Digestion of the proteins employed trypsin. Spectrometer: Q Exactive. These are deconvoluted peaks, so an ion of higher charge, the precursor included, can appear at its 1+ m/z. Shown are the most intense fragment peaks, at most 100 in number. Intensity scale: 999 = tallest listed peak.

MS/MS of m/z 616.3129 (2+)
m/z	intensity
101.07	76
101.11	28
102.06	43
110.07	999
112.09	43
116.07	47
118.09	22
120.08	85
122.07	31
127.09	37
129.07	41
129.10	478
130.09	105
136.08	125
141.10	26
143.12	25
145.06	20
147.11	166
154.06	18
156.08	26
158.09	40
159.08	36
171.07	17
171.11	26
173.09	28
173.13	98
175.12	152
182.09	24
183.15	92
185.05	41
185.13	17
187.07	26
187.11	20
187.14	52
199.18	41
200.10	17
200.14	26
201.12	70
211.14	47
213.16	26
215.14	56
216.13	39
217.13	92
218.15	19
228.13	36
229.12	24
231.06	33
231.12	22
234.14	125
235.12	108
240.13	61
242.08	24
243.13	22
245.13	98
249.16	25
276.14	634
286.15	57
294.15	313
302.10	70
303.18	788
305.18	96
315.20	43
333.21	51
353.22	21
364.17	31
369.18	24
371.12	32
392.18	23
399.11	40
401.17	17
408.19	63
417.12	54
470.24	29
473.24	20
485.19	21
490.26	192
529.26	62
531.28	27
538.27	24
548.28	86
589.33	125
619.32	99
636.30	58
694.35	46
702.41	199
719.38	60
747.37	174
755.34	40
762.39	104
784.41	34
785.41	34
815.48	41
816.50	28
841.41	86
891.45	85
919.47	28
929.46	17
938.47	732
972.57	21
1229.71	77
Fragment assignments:
* 147.11 = y1+ +K
* 218.15 = y2+ +A
* 305.18 = y3+ +S
* 490.26 = y5+ +GQ
* 589.33 = y6+ +V
* 702.41 = y7+ +L
* 815.48 = y8+ +I
* 231.06 = b2+ +DD
* 417.12 = b4+ +GE
* 129.10 = y1-H2O+
* 130.09 = y1-NH3+
* 200.14 = y2-H2O+
* 201.12 = y2-NH3+
* 473.24 = y5-NH3+
* 399.11 = b4-H2O+
* 101.07 = Q immonium
* 101.11 = K immonium
* 102.06 = E immonium
Likeliest peptide: DDGEILVGQSAK (prob. 90%)
Modified residues: none
Formula: C51H86N14O21
Theoretical neutral mass: 1230.6092 Da
Precursor error: +1.7 ppm
Stretches of unproven order: G3-E4, G8-Q9